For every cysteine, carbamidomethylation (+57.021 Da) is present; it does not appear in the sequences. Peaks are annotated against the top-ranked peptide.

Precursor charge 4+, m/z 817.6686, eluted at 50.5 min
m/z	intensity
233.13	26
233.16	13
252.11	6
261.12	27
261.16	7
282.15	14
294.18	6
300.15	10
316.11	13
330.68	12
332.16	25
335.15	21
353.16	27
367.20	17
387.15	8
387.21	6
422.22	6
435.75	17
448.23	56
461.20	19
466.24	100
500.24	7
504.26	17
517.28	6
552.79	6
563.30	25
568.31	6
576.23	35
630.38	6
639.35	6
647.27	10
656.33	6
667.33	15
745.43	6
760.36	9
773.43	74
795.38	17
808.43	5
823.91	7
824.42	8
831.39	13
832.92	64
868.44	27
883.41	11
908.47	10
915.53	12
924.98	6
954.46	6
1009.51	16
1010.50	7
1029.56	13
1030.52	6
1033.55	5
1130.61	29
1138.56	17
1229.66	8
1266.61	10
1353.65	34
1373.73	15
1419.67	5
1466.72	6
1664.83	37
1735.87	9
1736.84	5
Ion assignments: {"y3 +YGK": 367.20, "y4 +H": 504.26, "y5 +Y": 667.33, "y6 +Q": 795.38, "y7 +I": 908.47, "y8 +T": 1009.51, "y9 +E": 1138.56, "y10 +Q": 1266.61, "y11 +S": 1353.65, "y12 +I": 1466.72, "y14 +PT": 1664.83, "y14²⁺": 832.92, "y15 +A": 1735.87, "y15²⁺": 868.44, "y16²⁺ +L": 924.98, "b2 +(+43.01)-AH": 252.11, "b3 +T": 353.16, "b4 +L": 466.24, "b5 +P": 563.30, "b5²⁺": 282.15, "b6²⁺ +P": 330.68, "b7 +L": 773.43, "b8²⁺ +P": 435.75, "b9 +Y": 1033.55, "b9²⁺": 517.28, "b10²⁺ +A": 552.79, "y14-H2O²⁺": 823.91, "b3-H2O": 335.15, "b4-H2O": 448.23, "internal PY-CO": 233.13, "internal PY": 261.12, "internal DAL": 300.15, "internal AED": 316.11, "internal PYA": 332.16, "internal AEDA": 387.15, "internal PYAE": 461.20, "internal PPLPY": 568.31, "internal PYAED": 576.23, "internal PPLPYA": 639.35, "internal PYAEDA": 647.27, "internal PTISQE": 656.33}
Best match: (+43.01)-AHTLPPLPYAEDALAPTISQETIQYHYGK (good)
Modified residues: carbamylation on the N-terminus; Chemical formula: C149H223N37O46; Explained intensity: 81%; Bonds covered: 22 of 28; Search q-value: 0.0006; Measured neutral mass: 3266.645 Da; Residues whose order the peaks leave open: A1-H2, E11-A13, P16-T17, Y27-K29

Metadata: Sample organism: Burkholderia sp. H5.7(2011). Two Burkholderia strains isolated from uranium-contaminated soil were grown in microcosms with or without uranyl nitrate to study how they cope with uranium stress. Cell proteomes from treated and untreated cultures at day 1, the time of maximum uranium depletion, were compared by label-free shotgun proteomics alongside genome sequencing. Sample details: strain: SRS-46; genome: SAMN08567954; material: cells; treatment: untreated (no uranium); dose: 0 µM uranium; time: 1 day; medium: 4 M medium with 0.04% yeast extract. Enzymatic digestion was performed using trypsin. Source instrument: Q Exactive.